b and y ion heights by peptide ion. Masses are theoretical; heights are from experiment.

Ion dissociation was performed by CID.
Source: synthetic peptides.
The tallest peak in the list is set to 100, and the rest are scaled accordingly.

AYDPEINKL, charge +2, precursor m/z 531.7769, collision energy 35
235.108(37) b2
244.166(1) y4++
260.197(5) y2
350.135(68) b3
357.213(9) y6++
374.240(13) y3
414.727(24) y7++
447.187(1) b4
466.230(24) b8++
487.324(10) y4
496.258(7) y8++
576.230(7) b5
616.366(2) y5
689.314(15) b6
713.419(100) y6
803.357(11) b7
828.446(83) y7
931.452(11) b8
991.509(1) y8

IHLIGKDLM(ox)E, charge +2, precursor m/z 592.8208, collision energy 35
251.150(61) b2
267.674(1) b5++
295.096(5) y2
326.155(1) y5++
364.234(67) b3
389.235(1) b7++
408.180(2) y3
411.207(1) y7++
477.318(20) b4
519.294(35) b9++
523.207(1) y4
534.340(3) b5
536.279(45) y9++
651.302(4) y5
662.435(3) b6
708.323(42) y6
777.462(3) b7
821.407(57) y7
890.546(8) b8
934.491(100) y8
1037.581(2) b9
1071.550(1) y9

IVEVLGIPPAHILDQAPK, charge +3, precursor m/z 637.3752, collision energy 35
213.160(3) b2
222.134(1) y4++
244.166(1) y2
315.203(1) y3
336.190(1) y6++
342.202(6) b3
441.271(11) b4
443.261(4) y4
461.261(1) y8++
545.306(2) y10++
554.355(27) b5
558.288(2) y5
563.835(2) b11++
593.833(71) y11++
611.376(8) b6
620.377(9) b12++
650.375(12) y12++
671.372(1) y6
678.885(100) y13++
724.460(13) b7
734.432(1) b14++
735.427(35) y14++
784.962(17) y15++
798.461(1) b15++
821.513(1) b8
833.980(1) b16++
849.483(42) y16++
882.506(1) b17++
899.017(4) y17++
918.566(1) b9
921.515(1) y8
989.603(1) b10
992.552(1) y9
1089.605(1) y10
1126.662(1) b11
1186.658(1) y11
1239.746(1) b12

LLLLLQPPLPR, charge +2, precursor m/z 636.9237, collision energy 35
227.175(5) b2
272.172(6) y2
290.184(1) y5++
340.259(13) b3
354.214(1) y6++
385.256(1) y3
410.756(1) y7++
453.344(16) b4
467.298(1) y8++
482.309(2) y4
523.840(14) y9++
566.428(26) b5
579.361(100) y5
580.382(11) y10++
694.486(65) b6
707.420(32) y6
791.539(1) b7
820.504(26) y7
888.592(1) b8
933.588(12) y8
1001.676(9) b9
1046.672(8) y9
1098.729(1) b10
1159.756(1) y10

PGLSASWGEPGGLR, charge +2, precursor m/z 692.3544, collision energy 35
268.166(6) b3
288.203(1) y2
343.185(1) y7++
345.224(1) y3
355.198(8) b4
402.246(3) y4
426.235(12) b5
436.225(2) y8++
499.299(100) y5
513.267(9) b6
515.259(1) y10++
615.317(1) y12++
628.341(15) y6
643.828(2) y13++
685.363(66) y7
699.346(2) b7
756.367(3) b8
871.442(57) y8
885.410(40) b9
958.474(77) y9
982.463(1) b10
1029.511(26) y10
1039.484(2) b11
1096.506(1) b12
1116.543(32) y11
1209.590(5) b13
1229.627(4) y12
1286.649(5) y13

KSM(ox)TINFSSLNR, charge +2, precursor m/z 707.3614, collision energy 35
216.134(2) b2
289.162(5) y2
346.176(1) b6++
362.193(3) y6++
363.170(3) b3
402.246(5) y3
419.214(1) y7++
463.226(1) b8++
464.217(6) b4
489.278(19) y4
526.280(2) y9++
563.284(1) b10++
576.310(44) y5
577.301(22) b5
599.798(3) y10++
643.314(43) y11++
691.344(9) b6
723.378(39) y6
837.421(100) y7
838.413(40) b7
925.445(4) b8
950.505(26) y8
1012.477(3) b9
1051.553(35) y9
1125.561(4) b10
1198.589(13) y10
1239.604(7) b11
1285.620(50) y11

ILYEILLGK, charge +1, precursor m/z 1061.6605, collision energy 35
317.218(3) y3
390.239(4) b3
430.302(14) y4
519.281(35) b4
543.386(13) y5
632.365(65) b5
672.429(7) y6
745.449(100) b6
835.492(11) y7
858.534(24) b7
915.555(11) b8
948.576(2) y8

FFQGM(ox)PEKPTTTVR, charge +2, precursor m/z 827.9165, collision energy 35
274.187(1) y2
295.144(2) b2
375.235(4) y3
401.743(1) y7++
423.203(4) b3
466.264(1) y8++
476.283(3) y4
480.224(5) b4
491.229(1) b8++
514.790(2) y9++
577.330(2) y5
588.308(5) y10++
590.279(1) b10++
616.819(13) y11++
627.260(12) b5
640.803(10) b11++
674.383(44) y6
680.848(26) y12++
691.326(1) b12++
724.312(1) b6
754.382(8) y13++
802.478(21) y7
853.355(4) b7
931.521(3) y8
981.450(5) b8
1028.573(100) y9
1175.609(3) y10
1179.550(1) b10
1232.630(10) y11
1280.598(1) b11
1360.689(1) y12
1381.646(1) b12
1480.714(6) b13

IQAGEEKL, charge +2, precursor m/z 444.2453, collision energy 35
132.102(1) y1
242.150(37) b2
260.197(2) y2
313.187(8) b3
323.674(1) y6++
370.208(1) b4
378.698(6) b7++
387.703(6) y7++
389.239(6) y3
499.251(3) b5
518.282(1) y4
575.304(15) y5
628.294(4) b6
646.341(100) y6
756.389(5) b7
774.399(7) y7

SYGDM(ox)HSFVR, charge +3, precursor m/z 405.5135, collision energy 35
175.119(1) y1
211.132(1) y3++
251.103(8) b2
254.648(1) y4++
274.187(1) y2
308.124(1) b3
323.177(1) y5++
354.126(1) b6++
396.695(6) y6++
397.642(3) b7++
421.256(1) y3
423.151(1) b4
454.208(1) y7++
471.177(1) b8++
482.719(100) y8++
508.288(1) y4
520.711(1) b9++
564.251(2) y9++
645.347(1) y5
707.245(1) b6
792.382(1) y6

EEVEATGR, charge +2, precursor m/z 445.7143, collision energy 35
175.119(21) y1
232.140(34) y2
259.092(8) b2
267.138(2) y5++
316.672(24) y6++
333.188(40) y3
358.161(11) b3
381.193(21) y7++
404.225(100) y4
487.203(98) b4
533.268(37) y5
558.241(2) b5
632.336(11) y6
659.288(2) b6
716.310(9) b7
761.379(6) y7

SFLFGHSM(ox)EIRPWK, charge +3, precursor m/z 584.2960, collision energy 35
167.100(1) y2++
215.626(1) y3++
235.108(12) b2
293.677(1) y4++
333.192(1) y2
345.174(1) b6++
348.192(6) b3
350.219(4) y5++
414.740(1) y6++
430.245(2) y3
488.258(1) y7++
495.260(2) b4
526.729(1) b9++
531.774(3) y8++
552.282(3) b5
586.346(1) y4
600.303(5) y9++
628.814(30) y10++
661.322(3) b11++
689.341(1) b6
699.430(1) y5
702.348(63) y11++
709.848(1) b12++
758.890(100) y12++
776.373(1) b7
802.888(2) b13++
828.473(1) y6
832.424(2) y13++
923.408(1) b8
975.508(1) y7
1052.451(1) b9
1062.540(1) y8
1165.535(1) b10
1256.620(1) y10
1321.636(1) b11
1403.689(1) y11